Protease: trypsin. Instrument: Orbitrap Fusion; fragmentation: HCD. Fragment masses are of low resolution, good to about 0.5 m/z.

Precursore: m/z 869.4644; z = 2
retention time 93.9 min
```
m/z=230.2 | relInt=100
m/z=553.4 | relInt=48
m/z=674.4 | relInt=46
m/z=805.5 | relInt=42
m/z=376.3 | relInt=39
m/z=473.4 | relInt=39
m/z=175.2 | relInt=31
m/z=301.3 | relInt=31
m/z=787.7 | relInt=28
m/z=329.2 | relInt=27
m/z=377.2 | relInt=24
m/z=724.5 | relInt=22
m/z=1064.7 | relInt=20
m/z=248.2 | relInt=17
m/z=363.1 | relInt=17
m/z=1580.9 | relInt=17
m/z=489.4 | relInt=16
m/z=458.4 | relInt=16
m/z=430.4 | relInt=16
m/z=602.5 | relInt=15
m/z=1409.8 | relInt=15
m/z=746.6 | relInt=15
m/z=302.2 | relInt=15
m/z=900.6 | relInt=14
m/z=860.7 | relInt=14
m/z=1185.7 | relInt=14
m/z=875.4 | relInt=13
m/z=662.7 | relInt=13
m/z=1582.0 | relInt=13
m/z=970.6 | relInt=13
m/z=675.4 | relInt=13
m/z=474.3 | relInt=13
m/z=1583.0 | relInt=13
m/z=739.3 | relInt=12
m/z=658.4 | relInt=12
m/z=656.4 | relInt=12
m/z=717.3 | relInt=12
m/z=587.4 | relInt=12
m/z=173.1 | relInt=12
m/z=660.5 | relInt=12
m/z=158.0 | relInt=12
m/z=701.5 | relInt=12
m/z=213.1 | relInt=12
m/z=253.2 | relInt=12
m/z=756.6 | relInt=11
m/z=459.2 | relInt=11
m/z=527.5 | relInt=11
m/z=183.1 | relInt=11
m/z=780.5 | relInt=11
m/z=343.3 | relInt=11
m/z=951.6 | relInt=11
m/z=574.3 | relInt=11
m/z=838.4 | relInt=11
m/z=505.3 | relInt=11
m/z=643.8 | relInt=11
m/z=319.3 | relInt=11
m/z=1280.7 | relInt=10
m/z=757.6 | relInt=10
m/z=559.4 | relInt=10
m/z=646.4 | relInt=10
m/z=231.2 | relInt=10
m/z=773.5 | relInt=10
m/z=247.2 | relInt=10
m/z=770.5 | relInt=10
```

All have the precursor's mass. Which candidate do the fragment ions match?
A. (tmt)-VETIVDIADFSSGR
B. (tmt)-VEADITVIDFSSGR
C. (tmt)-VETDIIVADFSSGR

C

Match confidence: almost certain
Ion assignments: 553.4 -> y5, 674.4 -> b4, 175.2 -> y1, 301.3 -> a1, 787.7 -> b5, 329.2 -> b1, 1064.7 -> y10, 458.4 -> b2, 430.4 -> a2, 1409.8 -> y13, 900.6 -> b6, 860.7 -> p-H2O^2, 1185.7 -> b9, 675.4 -> b4 isotope, 739.3 -> y7, 656.4 -> b4-H2O, 951.6 -> y9, 838.4 -> y8, 319.3 -> y3, 1280.7 -> y12, 559.4 -> b3, 646.4 -> a4